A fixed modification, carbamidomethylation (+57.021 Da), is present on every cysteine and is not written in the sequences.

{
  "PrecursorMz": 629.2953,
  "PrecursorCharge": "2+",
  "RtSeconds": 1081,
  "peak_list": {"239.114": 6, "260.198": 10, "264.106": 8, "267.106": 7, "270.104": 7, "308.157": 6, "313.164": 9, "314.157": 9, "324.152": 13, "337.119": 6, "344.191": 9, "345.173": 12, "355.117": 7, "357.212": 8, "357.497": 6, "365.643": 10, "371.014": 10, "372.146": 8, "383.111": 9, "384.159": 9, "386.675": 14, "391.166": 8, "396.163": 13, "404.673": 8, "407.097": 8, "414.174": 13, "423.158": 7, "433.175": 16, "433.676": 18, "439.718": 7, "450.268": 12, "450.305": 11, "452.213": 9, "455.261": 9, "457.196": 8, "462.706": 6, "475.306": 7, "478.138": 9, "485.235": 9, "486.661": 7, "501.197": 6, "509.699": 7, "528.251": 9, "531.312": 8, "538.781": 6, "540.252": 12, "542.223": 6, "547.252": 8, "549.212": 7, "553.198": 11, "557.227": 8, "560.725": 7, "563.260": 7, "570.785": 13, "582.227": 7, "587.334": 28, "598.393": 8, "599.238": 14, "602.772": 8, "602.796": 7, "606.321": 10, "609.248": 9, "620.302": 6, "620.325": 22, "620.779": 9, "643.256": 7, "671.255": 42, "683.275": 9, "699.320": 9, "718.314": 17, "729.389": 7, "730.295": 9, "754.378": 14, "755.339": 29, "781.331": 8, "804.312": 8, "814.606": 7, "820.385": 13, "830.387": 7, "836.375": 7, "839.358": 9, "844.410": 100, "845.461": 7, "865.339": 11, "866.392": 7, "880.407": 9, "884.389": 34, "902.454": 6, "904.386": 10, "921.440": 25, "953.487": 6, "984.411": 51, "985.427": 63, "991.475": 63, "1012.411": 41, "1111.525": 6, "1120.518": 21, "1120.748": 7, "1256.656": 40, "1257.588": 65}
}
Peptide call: HEFPCHGFVK
Est. probability: 99%
Close rivals: n/a
Modifications: only the fixed ones
Calculated monoisotopic mass: 1256.5761 Da
Error: -0.0 ppm
Matched intensity: 34%
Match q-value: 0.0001
Measured neutral mass: 1256.576 Da
Ion assignments: a2 = 239.114, b2 = 267.106, int(CHG) = 355.117, b3-H2O = 396.163, b3 = 414.174, b7 2+ = 433.175, b7 2+ isotope = 433.676, y4 = 450.268, y5 = 587.334, int(PCHGF) = 599.238, precursor-NH3 2+ = 620.779, b5 = 671.255, y7 = 844.410, b7 = 865.339, a8 = 984.411, y8 = 991.475, b8 = 1012.411, y9 = 1120.518

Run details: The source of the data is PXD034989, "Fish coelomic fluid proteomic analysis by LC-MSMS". For digestion, trypsin was used. Data were collected on timsTOF Pro.